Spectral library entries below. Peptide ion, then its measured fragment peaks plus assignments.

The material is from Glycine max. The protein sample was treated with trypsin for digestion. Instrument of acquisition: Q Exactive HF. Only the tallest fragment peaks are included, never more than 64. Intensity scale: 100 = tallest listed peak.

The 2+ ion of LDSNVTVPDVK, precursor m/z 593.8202
84.081   15 = Imm-K-NH3
86.097   82 = Imm-L/I
87.056   9 = Imm-N
110.072   8
115.050   9
115.087   7
120.081   8
129.102   21 = y1-H2O
130.086   12 = y1-NH3
131.081   6
143.081   7
147.113   26 = y1
157.061   13
157.134   5
159.076   13
169.097   14
174.086   8
183.113   20
185.056   12
185.092   5 = internal-PD-CO
186.124   5 = internal-NV-CO
187.144   6
201.123   28 = a2
202.082   83
213.087   21 = internal-PD
214.118   6 = internal-NV
228.098   10
228.171   5 = y2-H2O
229.118   31 = b2
230.113   12
246.181   53 = y2
256.092   8
260.196   9
273.119   25
282.181   11
284.160   5
298.141   5 = b3-H2O
299.099   5 = internal-DSN-H2O
299.135   14
301.151   9 = internal-SNV
302.097   6
312.155   25 = internal-VPD
316.151   7 = b3
317.110   7 = internal-DSN
367.162   8
384.187   8
385.169   6
416.177   5 = internal-DSNV
428.286   46
430.192   6 = b4
440.250   7 = y4-H2O
458.260   100 = y4
466.227   6
484.237   6
529.259   6 = b5
541.372   9
557.330   15 = y5
658.376   37 = y6
727.431   10
757.443   10 = y7
842.459   14
913.491   10
958.515   7 = y9
1073.528   5
Confidence: 0.99

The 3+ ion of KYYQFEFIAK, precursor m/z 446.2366
101.072   6 = Imm-Q
101.108   3 = a1
102.055   20 = Imm-E
103.055   3
110.072   4
120.081   100 = Imm-F
129.066   3
129.102   35 = y1-H2O
130.050   2
130.065   10
130.086   9 = y1-NH3
136.076   18 = Imm-Y
147.113   18 = y1
149.023   5
157.134   3 = internal-IA-CO
159.091   8
159.113   2
167.056   2
170.060   4
175.119   6
185.129   1 = internal-IA
195.112   5
200.140   6 = y2-H2O
201.123   3 = y2-NH3
212.139   6
218.150   34 = y2
231.113   5
231.148   1
233.165   12 = internal-FI-CO
247.144   6
249.122   6 = internal-FE-CO
259.107   1 = internal-FE-H2O
261.160   8 = internal-FI
274.155   3 = b2-H2O
277.118   13 = internal-FE
292.129   5 = internal-YQ
292.165   3 = b2
299.139   4
331.234   9 = y3
346.183   2
358.176   1
359.028   3
360.029   6
361.026   3
372.191   3
375.201   2
379.142   2
387.074   2
393.222   2
417.213   5
424.186   2 = internal-FEF
437.219   3 = b3-H2O
438.214   1
455.233   7 = b3
472.255   9
478.301   13 = y4
521.238   3
549.236   1
566.259   5 = b4-NH3
583.284   2 = b4
589.333   5 = y5-H2O
607.345   4 = y5
674.394   2
713.321   2
Confidence: 0.99